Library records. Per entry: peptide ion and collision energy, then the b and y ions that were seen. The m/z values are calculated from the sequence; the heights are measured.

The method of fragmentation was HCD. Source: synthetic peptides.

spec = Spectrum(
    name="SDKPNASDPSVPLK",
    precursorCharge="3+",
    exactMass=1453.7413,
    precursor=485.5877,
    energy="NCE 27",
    peaks=[(147.113, 12, "y1+"), (203.066, 24, "b2+"), (260.197, 9, "y2+"), (307.151, 9, "b6++"), (320.705, 81, "y6++"), (350.667, 5, "b7++"), (357.250, 57, "y3+"), (378.219, 4, "y7++"), (408.180, 9, "b8++"), (456.318, 7, "y4+"), (542.257, 14, "b5+"), (543.350, 17, "y5+"), (613.294, 49, "b6+"), (626.848, 6, "y12++"), (640.403, 100, "y6+"), (684.362, 4, "y13++"), (700.326, 6, "b7+"), (755.430, 19, "y7+"), (815.353, 27, "b8+"), (842.462, 7, "y8+"), (999.438, 2, "b10+")]
)

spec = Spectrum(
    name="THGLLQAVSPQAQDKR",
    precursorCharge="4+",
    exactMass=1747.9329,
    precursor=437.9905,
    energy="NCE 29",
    peaks=[(175.119, 12, "y1+"), (239.114, 11, "b2+"), (261.655, 3, "b5++"), (281.487, 6, "y7+++"), (296.135, 15, "b3+"), (303.214, 43, "y2+"), (309.172, 1, "y5++"), (310.498, 3, "y8+++"), (325.685, 8, "b6++"), (361.203, 6, "b7++"), (373.201, 6, "y6++"), (409.219, 42, "b4+"), (418.241, 4, "y3+"), (421.728, 100, "y7++"), (465.244, 90, "y8++"), (504.283, 5, "y14+++"), (514.778, 21, "y9++"), (522.303, 40, "b5+"), (546.299, 9, "y4+"), (550.296, 28, "y10++"), (614.326, 2, "y11++"), (617.337, 27, "y5+"), (650.362, 18, "b6+"), (721.399, 20, "b7+"), (745.395, 14, "y6+"), (842.448, 27, "y7+"), (929.480, 12, "y8+")]
)

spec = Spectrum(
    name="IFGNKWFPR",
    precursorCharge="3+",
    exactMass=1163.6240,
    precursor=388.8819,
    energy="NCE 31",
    peaks=[(175.119, 16, "y1+"), (261.160, 3, "b2+"), (272.172, 33, "y2+"), (367.211, 10, "y5++"), (419.240, 51, "y3+"), (424.232, 4, "y6++"), (447.237, 3, "b7++"), (452.743, 15, "y7++"), (526.277, 21, "y8++"), (605.319, 100, "y4+"), (733.414, 18, "y5+"), (847.457, 7, "y6+"), (904.479, 9, "y7+")]
)

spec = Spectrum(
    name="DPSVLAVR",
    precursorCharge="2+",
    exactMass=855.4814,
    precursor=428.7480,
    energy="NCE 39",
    peaks=[(175.119, 59, "y1+"), (213.087, 25, "b2+"), (274.187, 13, "y2+"), (300.119, 19, "b3+"), (345.224, 43, "y3+"), (371.235, 13, "y7++"), (458.309, 100, "y4+"), (557.377, 46, "y5+"), (644.409, 95, "y6+"), (741.462, 3, "y7+")]
)

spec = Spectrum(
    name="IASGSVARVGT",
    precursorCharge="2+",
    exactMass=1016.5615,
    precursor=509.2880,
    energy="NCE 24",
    peaks=[(120.066, 3, "y1+"), (177.087, 5, "y2+"), (185.128, 100, "b2+"), (272.160, 14, "b3+"), (276.155, 3, "y3+"), (329.182, 3, "b4+"), (345.201, 2, "y7++"), (371.714, 2, "b8++"), (416.214, 3, "b5+"), (417.227, 17, "y9++"), (421.248, 3, "b9++"), (432.257, 6, "y4+"), (449.759, 4, "b10++"), (452.746, 5, "y10++"), (503.294, 20, "y5+"), (515.282, 3, "b6+"), (602.362, 8, "y6+"), (689.394, 6, "y7+"), (742.421, 2, "b8+"), (746.416, 9, "y8+"), (833.448, 49, "y9+"), (841.489, 2, "b9+"), (904.485, 9, "y10+")]
)